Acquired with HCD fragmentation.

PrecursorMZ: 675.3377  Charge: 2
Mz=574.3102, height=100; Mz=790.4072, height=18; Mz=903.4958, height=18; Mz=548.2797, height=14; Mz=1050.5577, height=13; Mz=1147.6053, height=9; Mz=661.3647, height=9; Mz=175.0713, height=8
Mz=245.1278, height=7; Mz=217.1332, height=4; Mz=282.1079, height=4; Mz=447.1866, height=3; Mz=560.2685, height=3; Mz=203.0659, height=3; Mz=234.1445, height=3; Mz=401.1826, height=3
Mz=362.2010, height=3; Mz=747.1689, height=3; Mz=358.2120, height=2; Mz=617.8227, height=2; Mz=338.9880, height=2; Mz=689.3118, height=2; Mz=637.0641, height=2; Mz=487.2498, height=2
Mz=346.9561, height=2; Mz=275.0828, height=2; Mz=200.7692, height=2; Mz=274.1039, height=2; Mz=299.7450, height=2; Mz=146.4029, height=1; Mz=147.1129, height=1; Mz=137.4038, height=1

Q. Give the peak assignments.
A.
- y1, 147.1129
- y2, 234.1445
- y3, 362.2010
- y4, 548.2797
- y5, 661.3647
- y6, 790.4072
- y7, 903.4958
- y8, 1050.5577
- y9, 1147.6053
- y9++, 574.3102
- y10++, 617.8227
- b2, 203.0659
- b4, 447.1866
- b5, 560.2685
- b6, 689.3118
- b3-H2O, 282.1079
- a2, 175.0713
- internal PF-CO, 217.1332
- internal PF, 245.1278
- internal PFL, 358.2120
- internal PFLE, 487.2498

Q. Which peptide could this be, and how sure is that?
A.
1. DSPFLELWQSK (0.99)

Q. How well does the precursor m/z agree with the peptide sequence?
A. Using the theoretical m/z of 675.3404, one obtains an error of -4.0 ppm.